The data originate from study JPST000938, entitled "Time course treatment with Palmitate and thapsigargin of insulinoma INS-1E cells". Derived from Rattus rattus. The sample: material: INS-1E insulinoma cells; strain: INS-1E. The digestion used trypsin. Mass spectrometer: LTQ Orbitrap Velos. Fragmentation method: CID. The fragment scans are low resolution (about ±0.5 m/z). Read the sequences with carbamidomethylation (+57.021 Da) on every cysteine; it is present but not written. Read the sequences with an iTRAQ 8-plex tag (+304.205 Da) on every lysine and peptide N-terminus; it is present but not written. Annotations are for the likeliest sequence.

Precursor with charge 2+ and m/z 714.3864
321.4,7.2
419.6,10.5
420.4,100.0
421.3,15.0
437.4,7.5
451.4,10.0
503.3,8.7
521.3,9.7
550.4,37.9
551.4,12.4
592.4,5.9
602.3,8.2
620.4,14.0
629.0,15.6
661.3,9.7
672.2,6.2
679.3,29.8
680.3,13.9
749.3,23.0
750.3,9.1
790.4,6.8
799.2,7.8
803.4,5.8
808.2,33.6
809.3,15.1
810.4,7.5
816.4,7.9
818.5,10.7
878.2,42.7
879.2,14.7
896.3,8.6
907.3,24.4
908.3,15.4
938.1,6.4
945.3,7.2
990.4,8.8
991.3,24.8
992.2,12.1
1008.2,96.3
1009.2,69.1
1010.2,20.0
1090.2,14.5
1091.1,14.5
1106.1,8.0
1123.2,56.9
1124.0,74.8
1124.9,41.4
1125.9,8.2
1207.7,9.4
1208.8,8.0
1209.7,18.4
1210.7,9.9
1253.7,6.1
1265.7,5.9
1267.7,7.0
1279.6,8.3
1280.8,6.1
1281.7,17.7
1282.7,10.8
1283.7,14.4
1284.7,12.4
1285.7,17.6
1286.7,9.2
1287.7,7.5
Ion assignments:
ion	m/z
y4	550.4
y5 +E	679.3
y6 +E	808.2
y7 +V	907.3
y8 +T	1008.2
b1 +D	420.4
b2 +T	521.3
b3 +V	620.4
b4 +E	749.3
b5 +E	878.2
b6 +I	991.3
b8 +VY	1253.7
y6-H2O	790.4
y8-H2O	990.4
b2-H2O	503.3
b3-H2O	602.3
a3	592.4
b1 isotope	421.3
y4 isotope	551.4
y5 isotope	680.3
b4 isotope	750.3
y6 isotope	809.3
b5 isotope	879.2
y7 isotope	908.3
b6 isotope	992.2
y8 isotope	1009.2
ID: DTVEEIVYR (0.99)
Formula: C56[13C]7H102N15[15N]O21
Share of listed intensity explained: 55%
Cleavages seen: 7 of 8
Protein match: Chromodomain helicase DNA binding protein 1-like (Chd1l, A0A8I5ZYW5)
Protein positions: 498-506
Neutral mass: 1426.758 Da